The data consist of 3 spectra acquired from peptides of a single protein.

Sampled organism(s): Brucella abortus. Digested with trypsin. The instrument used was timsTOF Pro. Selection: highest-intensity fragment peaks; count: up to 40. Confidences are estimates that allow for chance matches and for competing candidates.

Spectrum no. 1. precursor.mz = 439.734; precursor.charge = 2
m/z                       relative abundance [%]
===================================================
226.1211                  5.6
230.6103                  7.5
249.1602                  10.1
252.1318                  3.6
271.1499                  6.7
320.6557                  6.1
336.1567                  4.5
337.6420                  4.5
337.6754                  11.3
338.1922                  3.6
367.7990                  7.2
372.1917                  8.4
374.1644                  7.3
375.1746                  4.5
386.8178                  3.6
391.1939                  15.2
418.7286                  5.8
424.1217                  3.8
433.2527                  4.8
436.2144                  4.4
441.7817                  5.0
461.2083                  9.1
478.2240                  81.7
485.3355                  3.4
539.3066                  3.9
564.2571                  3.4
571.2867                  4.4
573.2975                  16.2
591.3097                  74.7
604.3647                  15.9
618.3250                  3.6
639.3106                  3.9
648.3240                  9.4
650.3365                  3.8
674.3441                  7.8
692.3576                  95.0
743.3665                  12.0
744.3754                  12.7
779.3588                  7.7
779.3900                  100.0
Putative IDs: {"VSTISSER": "very strong, 99%"}
Marked peaks:
y4-H2O++ 230.6103
y6-H2O++ 337.6754
y3-NH3+ 374.1644
y3+ 391.1939
y4+ 478.2240
y5-H2O+ 573.2975
y5+ 591.3097
y6-H2O+ 674.3441
y6+ 692.3576
y7+ 779.3900

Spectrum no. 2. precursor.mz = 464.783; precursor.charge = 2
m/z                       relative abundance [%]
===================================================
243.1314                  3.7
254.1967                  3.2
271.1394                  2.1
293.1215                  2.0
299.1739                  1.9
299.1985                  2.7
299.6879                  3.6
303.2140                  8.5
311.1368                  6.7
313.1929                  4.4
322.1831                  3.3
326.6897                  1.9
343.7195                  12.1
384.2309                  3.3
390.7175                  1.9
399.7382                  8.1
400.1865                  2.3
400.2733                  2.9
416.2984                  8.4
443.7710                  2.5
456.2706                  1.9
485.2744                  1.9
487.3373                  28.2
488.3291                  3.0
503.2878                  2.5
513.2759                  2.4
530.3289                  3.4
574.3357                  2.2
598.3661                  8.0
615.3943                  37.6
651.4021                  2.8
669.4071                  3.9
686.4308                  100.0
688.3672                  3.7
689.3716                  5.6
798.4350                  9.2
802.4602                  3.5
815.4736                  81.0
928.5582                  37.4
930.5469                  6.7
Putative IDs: {"IEAQALKR": "very strong, 99%"}
Marked peaks:
b2+ 243.1314
int. AQA 271.1394
y5-NH3++ 299.6879
y2+ 303.2140
y6++ 343.7195
y3+ 416.2984
parent-NH3++ 456.2706
y4+ 487.3373
y5-NH3+ 598.3661
y5+ 615.3943
y6-NH3+ 669.4071
y6+ 686.4308
y7+ 815.4736
parent+ 928.5582

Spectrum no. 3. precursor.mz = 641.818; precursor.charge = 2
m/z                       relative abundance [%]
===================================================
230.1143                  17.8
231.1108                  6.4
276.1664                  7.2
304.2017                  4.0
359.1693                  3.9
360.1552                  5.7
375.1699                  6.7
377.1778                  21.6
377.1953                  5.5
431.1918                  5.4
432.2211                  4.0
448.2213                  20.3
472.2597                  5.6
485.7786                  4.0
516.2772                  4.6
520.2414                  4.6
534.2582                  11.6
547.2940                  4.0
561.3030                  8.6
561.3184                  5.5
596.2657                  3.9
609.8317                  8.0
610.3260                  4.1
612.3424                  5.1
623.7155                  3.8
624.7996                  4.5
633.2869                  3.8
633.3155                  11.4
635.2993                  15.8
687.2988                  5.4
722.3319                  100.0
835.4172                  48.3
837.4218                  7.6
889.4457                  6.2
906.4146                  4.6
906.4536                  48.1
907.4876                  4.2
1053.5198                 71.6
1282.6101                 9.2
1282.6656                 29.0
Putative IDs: {"TQFAISTEETR": "very strong, 99%"}
Marked peaks:
b2+ 230.1143
y2+ 276.1664
b3-H2O+ 359.1693
b3-NH3+ 360.1552
b3+ 377.1778
b4-NH3+ 431.1918
b4+ 448.2213
y4+ 534.2582
b5+ 561.3030
y5+ 635.2993
y6+ 722.3319
y7+ 835.4172
y8+ 906.4536
y9+ 1053.5198

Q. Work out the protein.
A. Beta sliding clamp (dnaN, Q57G09).

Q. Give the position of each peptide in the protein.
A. IEAQALKR (156-163), TQFAISTEETR (168-178), VSTISSER (301-308).

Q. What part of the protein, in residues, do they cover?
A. A total of 27 of 397 residues (7%).